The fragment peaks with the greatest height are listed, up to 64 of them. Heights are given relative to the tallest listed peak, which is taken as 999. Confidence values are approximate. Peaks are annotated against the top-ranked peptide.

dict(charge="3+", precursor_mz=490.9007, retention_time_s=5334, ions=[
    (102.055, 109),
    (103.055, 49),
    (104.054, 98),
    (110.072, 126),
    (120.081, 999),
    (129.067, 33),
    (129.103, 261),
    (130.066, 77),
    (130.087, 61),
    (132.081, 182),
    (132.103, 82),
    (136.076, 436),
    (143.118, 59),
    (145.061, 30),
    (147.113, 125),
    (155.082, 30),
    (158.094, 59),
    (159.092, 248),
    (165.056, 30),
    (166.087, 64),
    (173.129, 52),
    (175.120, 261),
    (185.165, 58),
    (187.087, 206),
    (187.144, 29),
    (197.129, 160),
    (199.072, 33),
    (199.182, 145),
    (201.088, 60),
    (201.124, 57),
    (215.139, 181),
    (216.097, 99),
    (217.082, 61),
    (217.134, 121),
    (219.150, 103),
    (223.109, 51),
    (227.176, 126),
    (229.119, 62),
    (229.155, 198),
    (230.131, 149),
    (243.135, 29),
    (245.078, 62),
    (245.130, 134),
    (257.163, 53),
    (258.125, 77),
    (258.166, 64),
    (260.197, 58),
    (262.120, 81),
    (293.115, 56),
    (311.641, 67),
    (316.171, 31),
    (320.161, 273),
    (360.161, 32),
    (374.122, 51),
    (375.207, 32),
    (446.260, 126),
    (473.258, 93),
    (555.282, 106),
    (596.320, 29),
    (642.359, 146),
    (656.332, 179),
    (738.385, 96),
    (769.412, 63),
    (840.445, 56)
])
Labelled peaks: 175.12 -> y1 +R | 555.28 -> y4 +GWH | 656.33 -> y5 +T | 769.41 -> y6 +L | 840.45 -> y7 +A | 258.13 -> b2 +AW | 158.09 -> y1-NH3 | 230.13 -> a2 | 102.06 -> immonium E | 110.07 -> immonium H | 159.09 -> immonium W
ID: AWEDEALTGWHR (0.90)
Formula: C66H91N19O20 | Calculated mass: 1469.6688 Da | Mass error: +7.8 ppm | Intensity explained: 19% | Bond coverage: 6 of 11 | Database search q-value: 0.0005 | Taxon: Nematostella vectensis | Observed mass: 1469.680 Da | Order not fixed by the main ion series: A1-W2, E3-E5, G9-H11

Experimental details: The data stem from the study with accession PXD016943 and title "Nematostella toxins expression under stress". The origin of the sample is Nematostella vectensis. Experimental condition: material: whole polyps (3 females pooled); strain: North Carolina population; treatment: control (20 °C, normal conditions). Digestion of the proteins employed trypsin. The instrument in this experiment was Q Exactive; ions were fragmented by HCD.